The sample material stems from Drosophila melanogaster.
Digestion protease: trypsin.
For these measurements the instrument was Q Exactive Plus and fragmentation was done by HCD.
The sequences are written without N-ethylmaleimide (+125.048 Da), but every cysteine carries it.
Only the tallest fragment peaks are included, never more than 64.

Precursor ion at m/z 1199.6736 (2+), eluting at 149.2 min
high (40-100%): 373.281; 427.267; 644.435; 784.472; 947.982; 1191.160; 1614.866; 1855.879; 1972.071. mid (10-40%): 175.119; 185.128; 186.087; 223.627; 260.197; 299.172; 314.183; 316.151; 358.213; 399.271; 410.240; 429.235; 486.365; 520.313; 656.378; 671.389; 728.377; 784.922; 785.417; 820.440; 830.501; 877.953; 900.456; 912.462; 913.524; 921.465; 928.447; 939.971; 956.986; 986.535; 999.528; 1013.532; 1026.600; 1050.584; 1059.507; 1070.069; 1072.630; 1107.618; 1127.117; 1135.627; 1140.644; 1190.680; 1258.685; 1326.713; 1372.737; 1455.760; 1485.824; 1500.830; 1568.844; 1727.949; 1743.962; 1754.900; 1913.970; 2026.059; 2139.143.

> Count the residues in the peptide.
Number of residues: 22.

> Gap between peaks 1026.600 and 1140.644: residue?
For a gap of 114.044, the match is asparagine (N), with residue mass 114.043.

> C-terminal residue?
It is lysine (K).

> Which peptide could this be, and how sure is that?
1. KGQLPFIELNGEEIADSAIIIK (0.99)

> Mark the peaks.
185.128,internal IA
186.087,internal GQ
260.197,y2
299.172,internal GQL
314.183,b3
358.213,internal LPF
373.281,y3
399.271,a4
410.240,b4-NH3
427.267,b4
486.365,y4
644.435,y6
671.389,b6
728.377,b13^2
784.472,b7
784.922,b14^2
785.417,b14^2 iso1
820.440,b15^2
830.501,y8
877.953,b16^2
912.462,b17-H2O^2
913.524,b8
921.465,b17^2
947.982,b18-H2O^2
956.986,b18^2
986.535,y18^2
1013.532,b19^2
1026.600,b9
1070.069,b20^2
1072.630,y10
1127.117,y21-NH3^2
1135.627,y21^2
1140.644,b10
1191.160,p-NH3^2
1258.685,y12
1326.713,b12
1372.737,y13
1455.760,b13
1485.824,y14
1568.844,b14
1614.866,y15
1727.949,y16
1754.900,b16
1972.071,y18
2026.059,b19
2139.143,b20

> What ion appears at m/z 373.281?
That's y3 at m/z 373.281, in other words the last 3 residues (IIK), charge 1+.

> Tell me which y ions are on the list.
y2, y3, y4, y6, y8, y10, y12, y13, y14, y15, y16, y18 and y21.